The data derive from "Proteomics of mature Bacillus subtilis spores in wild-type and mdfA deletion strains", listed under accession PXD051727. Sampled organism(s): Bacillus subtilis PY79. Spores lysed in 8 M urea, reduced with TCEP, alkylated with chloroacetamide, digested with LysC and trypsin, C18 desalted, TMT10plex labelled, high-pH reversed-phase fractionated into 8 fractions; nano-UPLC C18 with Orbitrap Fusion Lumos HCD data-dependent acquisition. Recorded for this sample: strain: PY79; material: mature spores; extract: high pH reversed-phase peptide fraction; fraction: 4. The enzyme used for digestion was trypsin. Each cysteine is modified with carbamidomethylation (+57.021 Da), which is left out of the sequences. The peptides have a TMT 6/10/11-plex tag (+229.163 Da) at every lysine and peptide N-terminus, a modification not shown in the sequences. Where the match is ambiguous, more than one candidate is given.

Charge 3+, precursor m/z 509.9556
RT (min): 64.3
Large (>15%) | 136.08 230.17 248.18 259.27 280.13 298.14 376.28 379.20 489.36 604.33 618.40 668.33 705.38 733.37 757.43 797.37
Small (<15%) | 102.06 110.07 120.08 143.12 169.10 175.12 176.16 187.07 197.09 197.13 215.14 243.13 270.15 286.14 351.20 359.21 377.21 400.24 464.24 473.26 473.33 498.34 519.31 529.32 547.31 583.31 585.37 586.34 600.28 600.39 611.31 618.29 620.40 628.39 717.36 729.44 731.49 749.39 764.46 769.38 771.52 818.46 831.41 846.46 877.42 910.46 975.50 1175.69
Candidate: M[+15.9949]SFGELELK
Chance of being right: 99%
Modified residues: oxidation on M1; Elemental formula: C63[13C]8H116N12[15N]2O20S; Theoretical neutral mass: 1526.8420 Da; Explained intensity: 46%; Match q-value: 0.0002; Source protein: Uncharacterized beta-barrel protein YwiB (ywiB, O07624); Residues: 89-97; Measured neutral mass: 1526.845 Da
Labelled peaks: {"imm E": 102.06, "imm F": 120.08, "cleaved tag": 230.17, "y1": 376.28, "b1": 377.21, "b2-CH4SO": 400.24, "b2": 464.24, "y2": 489.36, "b3-CH4SO": 547.31, "a3": 583.31, "y3-H2O": 600.39, "b4-CH4SO": 604.33, "b3": 611.31, "y3": 618.40, "b4": 668.33, "y4": 731.49, "b5-CH4SO": 733.37, "a5": 769.38, "b5": 797.37, "b6-CH4SO": 846.46, "b6": 910.46, "b7-CH4SO": 975.50}